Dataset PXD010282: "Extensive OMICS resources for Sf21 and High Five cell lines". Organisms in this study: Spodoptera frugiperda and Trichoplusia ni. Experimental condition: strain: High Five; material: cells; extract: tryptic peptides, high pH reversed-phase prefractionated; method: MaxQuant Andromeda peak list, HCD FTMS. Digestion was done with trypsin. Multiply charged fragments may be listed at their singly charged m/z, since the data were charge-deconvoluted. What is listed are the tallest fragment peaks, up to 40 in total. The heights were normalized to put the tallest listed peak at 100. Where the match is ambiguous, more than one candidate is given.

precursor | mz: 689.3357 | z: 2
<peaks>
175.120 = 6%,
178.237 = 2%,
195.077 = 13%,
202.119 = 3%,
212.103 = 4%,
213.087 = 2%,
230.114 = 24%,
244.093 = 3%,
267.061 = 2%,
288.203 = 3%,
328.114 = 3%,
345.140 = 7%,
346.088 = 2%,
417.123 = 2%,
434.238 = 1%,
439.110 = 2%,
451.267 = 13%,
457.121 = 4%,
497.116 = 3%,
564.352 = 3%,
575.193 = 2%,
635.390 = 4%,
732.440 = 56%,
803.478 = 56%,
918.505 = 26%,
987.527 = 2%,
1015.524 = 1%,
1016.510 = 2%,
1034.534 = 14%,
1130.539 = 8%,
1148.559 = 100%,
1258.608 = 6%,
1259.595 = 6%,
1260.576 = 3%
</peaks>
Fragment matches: 175.120 y1 +R; 288.203 y2 +I; 451.267 y3 +Y; 564.352 y4 +I; 635.390 y5 +A; 732.440 y6 +P; 803.478 y7 +A; 918.505 y8 +D; 1148.559 y10 +DN[+0.9840]; 230.114 b2 +TQ; 345.140 b3 +D; 575.193 b5 +N[+0.9840]D; 434.238 y3-NH3; 1015.524 y9-H2O; 1016.510 y9-NH3; 1130.539 y10-H2O; 1258.608 y11-H2O; 1259.595 y11-NH3; 212.103 b2-H2O; 213.087 b2-NH3; 328.114 b3-NH3; 202.119 a2; 244.093 internal QD; 346.088 internal DN[+0.9840]D; 417.123 internal DN[+0.9840]DA
Top candidate: TQDN[+0.9840]DAPAIYIR
Match confidence: 0.99
Other possibilities: none
Theoretical neutral mass: 1376.6572 Da; Mass error: -0.3 ppm; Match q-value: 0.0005; From protein: Serine protease K12H4.7 (LOC113496074, A0A7E5VRR0); Location: 446-457; Observed mass: 1376.657 Da; Residues the ladder does not order: T1-Q2